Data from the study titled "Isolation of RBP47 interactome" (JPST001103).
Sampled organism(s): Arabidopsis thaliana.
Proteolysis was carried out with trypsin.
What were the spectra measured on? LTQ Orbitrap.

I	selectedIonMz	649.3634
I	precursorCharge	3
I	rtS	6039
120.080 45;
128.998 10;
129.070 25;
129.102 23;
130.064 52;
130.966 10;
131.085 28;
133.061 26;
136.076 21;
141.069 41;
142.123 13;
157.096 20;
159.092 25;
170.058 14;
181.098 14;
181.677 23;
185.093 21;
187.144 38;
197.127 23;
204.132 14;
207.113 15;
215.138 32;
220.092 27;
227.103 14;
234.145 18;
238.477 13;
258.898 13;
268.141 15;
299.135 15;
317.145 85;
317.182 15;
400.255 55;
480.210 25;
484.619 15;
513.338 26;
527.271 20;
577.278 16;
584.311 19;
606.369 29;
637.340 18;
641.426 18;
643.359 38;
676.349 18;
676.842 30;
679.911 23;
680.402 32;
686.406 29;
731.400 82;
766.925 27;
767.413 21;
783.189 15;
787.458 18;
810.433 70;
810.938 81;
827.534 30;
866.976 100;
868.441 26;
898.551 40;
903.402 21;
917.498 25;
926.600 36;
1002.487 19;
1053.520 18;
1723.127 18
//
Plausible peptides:
#1 QPFSQFGEVVSVKIPVGK, high
Modifications: none | Molecular formula: C91H144N22O25 | Precursor mass error: +0.6 ppm | Bond coverage: 9 of 17 | Neutral mass: 1945.068 Da
Peak annotations: 120.080: Imm-F, 129.102: y1-H2O, 204.132: y2, 400.255: y4, 513.338: y5, 606.369: y12 2+, 641.426: y6, 643.359: prec-H2O 3+, 679.911: y13 2+, 787.458: y15 2+, 827.534: y8, 903.402: b8-H2O, 926.600: y9